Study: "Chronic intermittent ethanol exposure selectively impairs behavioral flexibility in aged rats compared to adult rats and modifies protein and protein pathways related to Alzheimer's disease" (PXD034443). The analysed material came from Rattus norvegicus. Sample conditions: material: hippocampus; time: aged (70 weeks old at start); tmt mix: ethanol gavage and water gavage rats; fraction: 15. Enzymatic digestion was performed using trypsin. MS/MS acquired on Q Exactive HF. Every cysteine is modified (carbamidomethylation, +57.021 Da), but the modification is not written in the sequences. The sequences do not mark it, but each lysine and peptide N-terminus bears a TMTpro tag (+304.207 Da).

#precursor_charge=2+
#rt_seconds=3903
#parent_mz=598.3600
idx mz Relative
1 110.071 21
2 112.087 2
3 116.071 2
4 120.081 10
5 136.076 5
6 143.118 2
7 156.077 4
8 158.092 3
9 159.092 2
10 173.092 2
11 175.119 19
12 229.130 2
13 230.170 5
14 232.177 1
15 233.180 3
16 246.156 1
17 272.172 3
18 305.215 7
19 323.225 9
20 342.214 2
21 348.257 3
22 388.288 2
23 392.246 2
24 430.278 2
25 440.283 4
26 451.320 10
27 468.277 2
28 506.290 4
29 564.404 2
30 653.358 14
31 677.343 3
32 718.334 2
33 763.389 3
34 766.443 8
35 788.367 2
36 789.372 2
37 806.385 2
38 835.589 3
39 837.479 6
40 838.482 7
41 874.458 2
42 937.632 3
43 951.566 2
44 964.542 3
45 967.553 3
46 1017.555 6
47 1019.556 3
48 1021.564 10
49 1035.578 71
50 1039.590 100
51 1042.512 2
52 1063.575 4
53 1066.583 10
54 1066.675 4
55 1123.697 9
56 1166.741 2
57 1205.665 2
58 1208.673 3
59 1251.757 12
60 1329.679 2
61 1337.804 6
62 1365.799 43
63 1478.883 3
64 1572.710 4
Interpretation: SNFLALAR (prob. 90%)
PTMs: only the fixed ones; Formula: C48[13C]7H91N13[15N]2O14; Precursor error: +0.8 ppm; Matched intensity: 17%; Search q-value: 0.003; Protein match: 26S proteasome non-ATPase regulatory subunit 2 (Psmd2, Q4FZT9); Protein's organism: Rattus norvegicus; Termini: one end was not made by the enzyme; Stretches of unproven order: none
Matched peaks: [(112.087, "R-NH3 immonium"), (120.081, "F immonium"), (158.092, "y1-NH3"), (175.119, "y1"), (229.130, "y2-NH3"), (246.156, "y2"), (305.215, "whole tag"), (342.214, "y3-NH3"), (392.246, "b1"), (430.278, "y4"), (506.290, "b2"), (653.358, "b3"), (766.443, "b4"), (837.479, "b5")]